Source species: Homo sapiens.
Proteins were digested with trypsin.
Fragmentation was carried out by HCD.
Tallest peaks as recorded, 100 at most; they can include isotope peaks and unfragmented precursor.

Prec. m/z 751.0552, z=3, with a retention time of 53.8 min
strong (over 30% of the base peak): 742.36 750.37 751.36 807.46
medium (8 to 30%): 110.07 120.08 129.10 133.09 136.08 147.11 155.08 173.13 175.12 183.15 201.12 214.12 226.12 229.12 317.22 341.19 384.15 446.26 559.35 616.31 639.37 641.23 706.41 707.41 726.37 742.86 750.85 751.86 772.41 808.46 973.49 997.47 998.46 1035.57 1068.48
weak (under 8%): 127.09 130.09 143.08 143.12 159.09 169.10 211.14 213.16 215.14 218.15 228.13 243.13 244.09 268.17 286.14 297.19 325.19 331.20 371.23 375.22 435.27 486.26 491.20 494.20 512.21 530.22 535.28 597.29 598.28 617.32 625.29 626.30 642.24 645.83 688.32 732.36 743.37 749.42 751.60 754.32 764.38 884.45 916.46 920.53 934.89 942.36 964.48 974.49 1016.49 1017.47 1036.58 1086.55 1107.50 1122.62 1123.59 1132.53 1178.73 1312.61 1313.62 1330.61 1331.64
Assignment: EGNTQIKEDLSDLTFLEVAK picked at isotope +1 - 0.90
Molecular formula: C98H160N24O36 | Explained intensity: 26% | Backbone bonds with an ion: 10 of 19 | Protein: Breast cancer type 2 susceptibility protein (BRCA2, P51587) | Residues: 1375-1394 | Protein's organism: Homo sapiens | Measured neutral mass: 2250.144 Da (M+1 peak) | Order taken from the database: E1-Q5, I6-S11
Matched peaks: 120.08 (imm F), 129.10 (y1-H2O), 130.09 (y1-NH3), 147.11 (y1), 201.12 (y2-NH3), 218.15 (y2), 317.22 (y3), 371.23 (int IKE), 384.15 (b4-H2O), 446.26 (y4), 512.21 (b5-H2O), 530.22 (b5), 559.35 (y5), 625.29 (b6-H2O), 626.30 (b6-H2O iso1), 706.41 (y6), 707.41 (y6 iso1), 807.46 (y7), 808.46 (y7 iso1), 1035.57 (y9), 1036.58 (y9 iso1), 1312.61 (b12-H2O), 1313.62 (b12-H2O iso1), 1330.61 (b12)